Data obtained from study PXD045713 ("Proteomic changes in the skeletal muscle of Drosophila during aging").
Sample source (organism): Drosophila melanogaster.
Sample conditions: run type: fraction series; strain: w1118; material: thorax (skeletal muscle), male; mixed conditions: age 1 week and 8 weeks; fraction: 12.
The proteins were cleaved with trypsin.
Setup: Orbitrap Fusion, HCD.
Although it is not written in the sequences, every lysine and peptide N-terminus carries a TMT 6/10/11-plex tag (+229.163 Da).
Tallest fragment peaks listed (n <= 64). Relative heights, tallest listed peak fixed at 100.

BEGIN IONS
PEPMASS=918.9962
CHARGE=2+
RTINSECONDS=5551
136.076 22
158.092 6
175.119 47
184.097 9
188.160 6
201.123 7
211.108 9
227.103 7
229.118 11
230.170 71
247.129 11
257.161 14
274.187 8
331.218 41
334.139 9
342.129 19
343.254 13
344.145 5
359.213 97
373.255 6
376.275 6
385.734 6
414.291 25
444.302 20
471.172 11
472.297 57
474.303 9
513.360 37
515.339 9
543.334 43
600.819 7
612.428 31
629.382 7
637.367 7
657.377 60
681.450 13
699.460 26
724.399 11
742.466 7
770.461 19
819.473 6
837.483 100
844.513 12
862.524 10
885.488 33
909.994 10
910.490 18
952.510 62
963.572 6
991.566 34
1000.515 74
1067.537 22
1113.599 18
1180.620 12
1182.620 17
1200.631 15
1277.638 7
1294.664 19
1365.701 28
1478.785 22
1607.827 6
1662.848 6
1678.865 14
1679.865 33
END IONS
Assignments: 175.119 y1 +R | 274.187 y2 +V | 373.255 y3 +V | 474.303 y4 +T | 637.367 y5 +Y | 724.399 y6 +S | 837.483 y7 +L | 952.510 y8 +D | 1067.537 y9 +D | 1180.620 y10 +I | 1294.664 y11 +N | 1365.701 y12 +A | 1478.785 y13 +L | 359.213 b1 +E | 472.297 b2 +L | 543.334 b3 +A | 657.377 b4 +N | 770.461 b5 +I | 885.488 b6 +D | 1000.515 b7 +D | 1113.599 b8 +L | 1200.631 b9 +S | 158.092 y1-NH3 | 257.161 y2-NH3 | 819.473 y7-H2O | 1277.638 y11-NH3 | 1182.620 b9-H2O | 331.218 a1 | 444.302 a2 | 515.339 a3 | 629.382 a4 | 742.466 a5 | 909.994 prec-H2O^2 | 910.490 prec-NH3^2 | 201.123 int. LS | 229.118 int. ID | 344.145 int. IDD | 136.076 imm. Y | 230.170 cleaved tag
Peptide: ELANIDDLSYTVVR
ID confidence: almost certain
Molecular formula: C78[13C]4H134N19[15N]O27
Calculated mass: 1835.9832 Da
Precursor mass error: -2.9 ppm
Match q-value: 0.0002
Neutral mass: 1835.978 Da